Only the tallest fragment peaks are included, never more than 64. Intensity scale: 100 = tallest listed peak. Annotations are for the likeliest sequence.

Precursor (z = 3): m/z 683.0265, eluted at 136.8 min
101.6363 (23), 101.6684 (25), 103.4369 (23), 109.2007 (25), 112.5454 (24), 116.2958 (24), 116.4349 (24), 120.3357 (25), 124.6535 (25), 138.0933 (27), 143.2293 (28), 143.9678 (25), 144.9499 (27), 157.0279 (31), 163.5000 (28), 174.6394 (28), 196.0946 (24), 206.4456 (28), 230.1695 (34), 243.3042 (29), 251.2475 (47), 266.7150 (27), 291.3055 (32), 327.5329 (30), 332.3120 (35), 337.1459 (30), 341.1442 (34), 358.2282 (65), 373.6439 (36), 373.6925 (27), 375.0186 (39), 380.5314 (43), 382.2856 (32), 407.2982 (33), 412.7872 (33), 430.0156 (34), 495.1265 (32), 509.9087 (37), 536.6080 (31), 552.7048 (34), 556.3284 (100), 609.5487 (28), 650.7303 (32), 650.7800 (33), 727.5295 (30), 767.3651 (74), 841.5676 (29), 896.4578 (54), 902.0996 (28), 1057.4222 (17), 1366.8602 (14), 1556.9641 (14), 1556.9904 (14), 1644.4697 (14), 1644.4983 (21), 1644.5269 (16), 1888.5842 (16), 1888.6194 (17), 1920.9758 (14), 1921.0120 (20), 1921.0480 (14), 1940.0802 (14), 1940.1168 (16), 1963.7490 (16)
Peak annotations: 230.1695: tag ion | 358.2282: b1+ | 556.3284: b3+ | 767.3651: y6+ | 896.4578: b6+
Top candidate: (+229.16)-QPTPNELATVSNYVER (fairly confident)
PTMs: a TMT 6/10/11-plex tag on the N-terminus
Calculated monoisotopic mass: 2046.0585 Da
Error: -0.4 ppm
Matched intensity: 17%
Cleavages seen: 4 of 15
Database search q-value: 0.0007

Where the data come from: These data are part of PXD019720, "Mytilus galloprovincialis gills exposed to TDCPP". Material from Mytilus galloprovincialis was analysed. Sample details: run type: fraction series; material: gills; mixed conditions: control, solvent control (acetone) and TDCPP 10 µg/L at 7 and 28 days; extract: high pH reversed-phase peptide fraction; fraction: fraction 3. Digestion: trypsin. Acquisition was done on LTQ Orbitrap Elite.